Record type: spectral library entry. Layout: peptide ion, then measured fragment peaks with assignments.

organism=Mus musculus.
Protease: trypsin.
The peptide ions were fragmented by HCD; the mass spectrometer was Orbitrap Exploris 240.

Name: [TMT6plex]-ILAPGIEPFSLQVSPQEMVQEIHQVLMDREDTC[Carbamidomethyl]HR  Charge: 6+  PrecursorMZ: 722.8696
	m/z: 110.0711 | I: 26 <imm. H>
	m/z: 120.0806 | I: 34 <imm. F>
	m/z: 136.0757 | I: 10
	m/z: 159.0915 | I: 15
	m/z: 175.1187 | I: 27 <y1>
	m/z: 183.1124 | I: 10
	m/z: 198.1233 | I: 14 <int. PQ-CO>
	m/z: 217.1331 | I: 23 <int. PF-CO>
	m/z: 226.1183 | I: 26 <int. PQ>
	m/z: 227.5995 | I: 10
	m/z: 228.1344 | I: 13 <int. QV>
	m/z: 230.1699 | I: 21 <whole tag>
	m/z: 245.1276 | I: 11 <int. PF>
	m/z: 258.1088 | I: 11 <int. QE>
	m/z: 314.1493 | I: 19 <int. PFS-H2O>
	m/z: 315.2595 | I: 12 <a1>
	m/z: 317.1524 | I: 11
	m/z: 332.1599 | I: 20 <int. PFS>
	m/z: 341.2282 | I: 10
	m/z: 343.2553 | I: 14 <b1>
	m/z: 355.1605 | I: 18 <int. PQE>
	m/z: 376.2745 | I: 22
	m/z: 451.0305 | I: 10
	m/z: 456.3376 | I: 22 <b2>
	m/z: 473.3287 | I: 38
	m/z: 486.2105 | I: 10
	m/z: 487.2159 | I: 14 <y7++>
	m/z: 508.2748 | I: 10
	m/z: 527.3750 | I: 72 <b3>
	m/z: 534.3184 | I: 12
	m/z: 573.2564 | I: 18 <y4>
	m/z: 573.3018 | I: 21 <int. PFSLQ>
	m/z: 617.3810 | I: 22
	m/z: 659.3024 | I: 10
	m/z: 681.4487 | I: 100 <b5>
	m/z: 683.9843 | I: 10
	m/z: 780.3513 | I: 10 <y12++>
	m/z: 794.5326 | I: 38 <b6>
	m/z: 803.5120 | I: 10
	m/z: 846.7178 | I: 14
	m/z: 848.8858 | I: 17 <y13++>
	m/z: 849.3860 | I: 34 <y13++ iso1>
	m/z: 852.7238 | I: 12
	m/z: 884.7439 | I: 27
	m/z: 894.8248 | I: 9
	m/z: 901.0297 | I: 11
	m/z: 905.4309 | I: 14 <y14++>
	m/z: 905.9324 | I: 21 <y14++ iso1>
	m/z: 923.5763 | I: 40 <b7>
	m/z: 929.0702 | I: 10
	m/z: 969.9449 | I: 12 <y15++>
	m/z: 970.4484 | I: 18 <y15++ iso1>
	m/z: 1015.5527 | I: 14
	m/z: 1025.4686 | I: 12 <y16-NH3++>
	m/z: 1033.9755 | I: 31 <y16++>
	m/z: 1083.5099 | I: 33 <y17++>
	m/z: 1100.7782 | I: 11
	m/z: 1149.0356 | I: 17 <y18++>
	m/z: 1205.5465 | I: 12
	m/z: 1213.5574 | I: 17 <y19++>
	m/z: 1214.5573 | I: 18
	m/z: 1278.0868 | I: 10
	m/z: 3628.6479 | I: 9
	m/z: 4107.8652 | I: 11
Posterior probability: 99%

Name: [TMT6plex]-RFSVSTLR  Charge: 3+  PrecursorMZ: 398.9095
	m/z: 110.0711 | I: 43
	m/z: 112.0868 | I: 13 <imm. R-NH3>
	m/z: 115.0864 | I: 16
	m/z: 116.0705 | I: 18
	m/z: 120.0806 | I: 95 <imm. F>
	m/z: 136.0754 | I: 24
	m/z: 158.0921 | I: 32 <y1-NH3>
	m/z: 175.1187 | I: 90 <y1>
	m/z: 176.1068 | I: 26
	m/z: 181.0969 | I: 7
	m/z: 187.1439 | I: 16
	m/z: 193.6391 | I: 19 <b1++>
	m/z: 196.1442 | I: 9
	m/z: 197.1281 | I: 8
	m/z: 221.1280 | I: 21
	m/z: 223.6516 | I: 19
	m/z: 230.1694 | I: 41 <whole tag>
	m/z: 231.1126 | I: 8
	m/z: 248.1803 | I: 7
	m/z: 253.1756 | I: 12
	m/z: 271.1766 | I: 12 <y2-NH3>
	m/z: 272.1712 | I: 9
	m/z: 278.6529 | I: 11
	m/z: 288.1791 | I: 15 <y5++>
	m/z: 288.2026 | I: 15 <y2>
	m/z: 296.6916 | I: 14
	m/z: 310.6893 | I: 10 <b3++>
	m/z: 344.2127 | I: 8
	m/z: 344.2490 | I: 12
	m/z: 346.2260 | I: 21
	m/z: 360.2235 | I: 8 <b4++>
	m/z: 369.2444 | I: 15
	m/z: 376.2754 | I: 33
	m/z: 384.2346 | I: 8
	m/z: 388.9058 | I: 9
	m/z: 389.2521 | I: 17 <y3>
	m/z: 389.7415 | I: 13
	m/z: 392.9059 | I: 19 <p-H2O+++>
	m/z: 403.7393 | I: 20 <b5++>
	m/z: 413.2766 | I: 11
	m/z: 419.2397 | I: 11
	m/z: 432.2536 | I: 15
	m/z: 433.2971 | I: 41
	m/z: 434.3004 | I: 41
	m/z: 440.2653 | I: 50
	m/z: 445.2573 | I: 14 <b6-H2O++>
	m/z: 454.2625 | I: 35 <b6++>
	m/z: 461.2832 | I: 9
	m/z: 473.3289 | I: 11
	m/z: 476.2820 | I: 100 <y4>
	m/z: 488.3188 | I: 12
	m/z: 516.3123 | I: 26 <b2-NH3>
	m/z: 518.7986 | I: 17
	m/z: 519.2951 | I: 18
	m/z: 546.3806 | I: 17
	m/z: 547.3843 | I: 43
	m/z: 556.2986 | I: 21
	m/z: 575.3503 | I: 30 <y5>
	m/z: 585.3331 | I: 15
	m/z: 603.3441 | I: 47 <b3-NH3>
	m/z: 648.4313 | I: 10
	m/z: 662.3821 | I: 18 <y6>
	m/z: 809.4520 | I: 16 <y7>
	m/z: 907.5187 | I: 8 <b6>
Posterior probability: 99%

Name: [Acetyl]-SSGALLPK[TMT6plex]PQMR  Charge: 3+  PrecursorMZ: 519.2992
	m/z: 110.0711 | I: 24
	m/z: 120.0806 | I: 3
	m/z: 136.0755 | I: 9
	m/z: 145.0607 | I: 5 <int. SG>
	m/z: 149.0444 | I: 3
	m/z: 171.0759 | I: 3
	m/z: 175.1188 | I: 13 <y1>
	m/z: 181.0606 | I: 11
	m/z: 199.0712 | I: 5 <b2-H2O>
	m/z: 199.1799 | I: 4
	m/z: 216.0977 | I: 9 <int. SGA>
	m/z: 226.1186 | I: 4 <int. PQ>
	m/z: 230.1696 | I: 20 <whole tag>
	m/z: 238.0822 | I: 13
	m/z: 242.1495 | I: 3 <int. GAL>
	m/z: 248.1797 | I: 3
	m/z: 256.0926 | I: 20 <b3-H2O>
	m/z: 274.1031 | I: 21 <b3>
	m/z: 281.0512 | I: 6
	m/z: 299.0611 | I: 6
	m/z: 309.1193 | I: 5
	m/z: 327.1286 | I: 3 <b4-H2O>
	m/z: 335.7254 | I: 3
	m/z: 343.2543 | I: 5
	m/z: 344.9749 | I: 3
	m/z: 345.1401 | I: 17 <b4>
	m/z: 347.2154 | I: 4
	m/z: 376.2756 | I: 10
	m/z: 386.2601 | I: 14
	m/z: 414.2892 | I: 3
	m/z: 455.3173 | I: 11 <int. PK[TMT6plex]>
	m/z: 458.2232 | I: 3 <b5>
	m/z: 458.2806 | I: 5
	m/z: 473.3281 | I: 15
	m/z: 484.7804 | I: 3 <y6-NH3++>
	m/z: 485.3274 | I: 4
	m/z: 489.2689 | I: 5
	m/z: 489.3627 | I: 4
	m/z: 493.2941 | I: 100 <y6++>
	m/z: 513.6343 | I: 4
	m/z: 514.2430 | I: 6 <y4-NH3>
	m/z: 531.2705 | I: 13 <y4>
	m/z: 549.8359 | I: 28 <y7++>
	m/z: 563.3291 | I: 3
	m/z: 574.3732 | I: 3
	m/z: 580.3649 | I: 5
	m/z: 584.3955 | I: 5
	m/z: 606.3775 | I: 13 <y8++>
	m/z: 620.3094 | I: 11
	m/z: 641.8961 | I: 5 <y9++>
	m/z: 670.4053 | I: 7 <y10++>
	m/z: 695.3919 | I: 4
	m/z: 733.3925 | I: 13
	m/z: 808.4733 | I: 4
	m/z: 827.4539 | I: 5
	m/z: 828.4519 | I: 6
	m/z: 830.4622 | I: 6
	m/z: 846.4771 | I: 8
	m/z: 879.5155 | I: 3
	m/z: 880.5104 | I: 8
	m/z: 881.5111 | I: 9
	m/z: 882.5214 | I: 11
	m/z: 968.5540 | I: 3 <y6-NH3>
	m/z: 985.5810 | I: 13 <y6>
Posterior probability: 99%

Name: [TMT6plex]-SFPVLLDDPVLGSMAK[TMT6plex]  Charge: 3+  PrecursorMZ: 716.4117
	m/z: 110.0711 | I: 18
	m/z: 116.0706 | I: 6
	m/z: 120.0807 | I: 16 <imm. F>
	m/z: 136.0756 | I: 10
	m/z: 159.0917 | I: 7
	m/z: 169.1334 | I: 48 <int. PV-CO>
	m/z: 175.1188 | I: 7
	m/z: 185.0918 | I: 8
	m/z: 187.1443 | I: 4
	m/z: 196.0601 | I: 9
	m/z: 197.1283 | I: 30 <int. PV>
	m/z: 199.1803 | I: 9 <int. LL-CO>
	m/z: 227.1756 | I: 6 <int. LL>
	m/z: 229.1184 | I: 5 <int. LD>
	m/z: 230.1698 | I: 68 <whole tag>
	m/z: 281.1652 | I: 8 <y3-NH3++>
	m/z: 310.2126 | I: 6 <int. PVL>
	m/z: 312.1554 | I: 7 <int. DPV>
	m/z: 317.2023 | I: 11 <b1>
	m/z: 328.1140 | I: 7 <int. DDP>
	m/z: 344.1452 | I: 20 <int. LDD>
	m/z: 361.2106 | I: 7
	m/z: 376.2754 | I: 69 <y1>
	m/z: 387.2419 | I: 10
	m/z: 432.2476 | I: 13
	m/z: 436.2759 | I: 6 <a2>
	m/z: 443.7846 | I: 7
	m/z: 447.3126 | I: 72 <y2>
	m/z: 457.2286 | I: 9 <int. LLDD>
	m/z: 464.2701 | I: 42 <b2>
	m/z: 473.3286 | I: 4
	m/z: 489.3593 | I: 11
	m/z: 505.3178 | I: 23
	m/z: 545.3329 | I: 6
	m/z: 546.3358 | I: 7
	m/z: 561.3233 | I: 6 <b3>
	m/z: 578.3536 | I: 30 <y3>
	m/z: 607.3373 | I: 12
	m/z: 627.3660 | I: 6
	m/z: 632.3962 | I: 15 <a4>
	m/z: 651.8801 | I: 4
	m/z: 660.3912 | I: 97 <b4>
	m/z: 665.3845 | I: 37 <y4>
	m/z: 694.4666 | I: 6
	m/z: 694.9674 | I: 8
	m/z: 704.3978 | I: 7 <y5-H2O>
	m/z: 722.4058 | I: 98 <y5>
	m/z: 731.5042 | I: 5
	m/z: 745.4798 | I: 9 <a5>
	m/z: 772.9515 | I: 8
	m/z: 773.4753 | I: 97 <b5>
	m/z: 800.5073 | I: 6
	m/z: 801.0065 | I: 8
	m/z: 801.5083 | I: 10
	m/z: 835.4899 | I: 45 <y6>
	m/z: 844.5898 | I: 4
	m/z: 886.5604 | I: 19 <b6>
	m/z: 934.5604 | I: 6 <y7>
	m/z: 995.1093 | I: 9
	m/z: 1001.5869 | I: 24 <b7>
	m/z: 1018.6140 | I: 6
	m/z: 1031.6024 | I: 7 <y8>
	m/z: 1116.6127 | I: 100 <b8>
	m/z: 1312.7333 | I: 5 <b10>
Posterior probability: 99%

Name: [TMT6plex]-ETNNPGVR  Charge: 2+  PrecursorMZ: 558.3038
	m/z: 112.0869 | I: 8 <imm. R-NH3>
	m/z: 115.0864 | I: 6
	m/z: 116.0705 | I: 5
	m/z: 133.0968 | I: 3
	m/z: 142.0976 | I: 3
	m/z: 155.0815 | I: 9 <int. PG>
	m/z: 157.1080 | I: 4 <y1-H2O>
	m/z: 158.0922 | I: 14 <y1-NH3>
	m/z: 173.1492 | I: 5
	m/z: 175.1188 | I: 74 <y1>
	m/z: 178.0530 | I: 5
	m/z: 186.1527 | I: 4
	m/z: 188.1595 | I: 4
	m/z: 210.0252 | I: 13
	m/z: 226.1546 | I: 4
	m/z: 230.1699 | I: 28 <whole tag>
	m/z: 254.1499 | I: 7 <int. PGV>
	m/z: 257.1607 | I: 6 <y2-NH3>
	m/z: 314.1820 | I: 6 <y3-NH3>
	m/z: 331.2186 | I: 13 <a1>
	m/z: 344.6764 | I: 6
	m/z: 359.2123 | I: 22 <b1>
	m/z: 368.2291 | I: 6
	m/z: 411.2350 | I: 39 <y4-NH3>
	m/z: 413.1999 | I: 10
	m/z: 414.7059 | I: 5
	m/z: 421.7139 | I: 3
	m/z: 428.2614 | I: 27 <y4>
	m/z: 432.2641 | I: 4 <a2>
	m/z: 460.2601 | I: 8 <b2>
	m/z: 502.2732 | I: 10
	m/z: 525.2782 | I: 10 <y5-NH3>
	m/z: 536.2904 | I: 14
	m/z: 541.2780 | I: 5
	m/z: 542.3049 | I: 8 <y5>
	m/z: 546.3079 | I: 6 <a3>
	m/z: 549.2965 | I: 15 <p-H2O++>
	m/z: 549.8176 | I: 17
	m/z: 574.3032 | I: 37 <b3>
	m/z: 591.3292 | I: 6
	m/z: 614.3827 | I: 5
	m/z: 639.3210 | I: 4 <y6-NH3>
	m/z: 643.3231 | I: 7
	m/z: 656.3463 | I: 9 <y6>
	m/z: 660.3510 | I: 25 <a4>
	m/z: 671.3185 | I: 12 <b4-NH3>
	m/z: 688.3456 | I: 82 <b4>
	m/z: 730.3840 | I: 4
	m/z: 757.3941 | I: 33 <y7>
	m/z: 785.3990 | I: 4 <b5>
	m/z: 825.3937 | I: 8 <b6-NH3>
	m/z: 842.4202 | I: 39 <b6>
	m/z: 886.4371 | I: 19
	m/z: 913.4957 | I: 12 <a7>
	m/z: 940.4540 | I: 4
	m/z: 941.4965 | I: 10 <b7>
	m/z: 942.4796 | I: 6
	m/z: 943.4555 | I: 9
	m/z: 957.4750 | I: 35
	m/z: 958.4734 | I: 45
	m/z: 958.5566 | I: 4
	m/z: 959.4749 | I: 45
	m/z: 960.4832 | I: 100
	m/z: 960.5677 | I: 4
Posterior probability: 99%